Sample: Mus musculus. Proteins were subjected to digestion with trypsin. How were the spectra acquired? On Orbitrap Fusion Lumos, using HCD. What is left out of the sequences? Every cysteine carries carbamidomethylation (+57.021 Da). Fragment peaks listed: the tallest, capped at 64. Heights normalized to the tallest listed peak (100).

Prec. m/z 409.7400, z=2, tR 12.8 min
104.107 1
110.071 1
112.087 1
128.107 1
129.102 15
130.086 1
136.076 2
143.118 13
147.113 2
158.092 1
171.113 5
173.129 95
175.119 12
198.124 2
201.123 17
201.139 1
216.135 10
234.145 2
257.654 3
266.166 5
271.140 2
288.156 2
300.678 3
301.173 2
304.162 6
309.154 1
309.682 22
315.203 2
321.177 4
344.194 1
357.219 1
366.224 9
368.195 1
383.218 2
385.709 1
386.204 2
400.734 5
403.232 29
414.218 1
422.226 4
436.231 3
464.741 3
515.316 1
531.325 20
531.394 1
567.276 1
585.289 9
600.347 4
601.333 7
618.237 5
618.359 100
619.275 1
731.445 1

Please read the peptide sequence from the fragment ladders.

Taking the precursor at m/z 409.7400 with its charge of 2+, we get a neutral mass of 817.465 Da.

Beginning at water plus a proton (19.018), read the y ions from the C-terminus:
y1 175.119: +156.101 = R
y2 304.162: +129.043 = E
y3 403.232: +99.070 = V
y4 531.325: +128.093 = K
y5 618.359: +87.034 = S
y6 731.445: +113.086 = L/I
Beyond the last y ion, up to the whole peptide (MH+): 87.03 = S

The b series is read from the N-terminus and starts from a proton (1.007):
b2 201.123: +200.116 = maybe L/I + S, or T + V; order not shown
b3 288.156: +87.033 = S
b5 515.316: +227.160 = maybe K + V; order not shown
Step from the last b ion to MH+ less water: 285.15 = maybe E + R, or V + W; order not shown

The peptide matched here is SLSKVER; its mass is calculated as 817.466 Da. Telling L from I takes more than these masses.

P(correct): 99%
Peaks accounted for: immonium R-NH3 112.087 | y1-NH3 158.092 | a2 173.129 | y1 175.119 | internal SK-H2O 198.124 | b2 201.123 | internal SK 216.135 | y4-NH3^2 257.654 | y4^2 266.166 | b3 288.156 | y5-H2O^2 300.678 | y2 304.162 | y5^2 309.682 | internal SKV 315.203 | y6-H2O^2 357.219 | y6^2 366.224 | y3-NH3 386.204 | p-H2O^2 400.734 | y3 403.232 | b5 515.316 | y4 531.325 | y5-H2O 600.347 | y5-NH3 601.333 | y5 618.359 | y6 731.445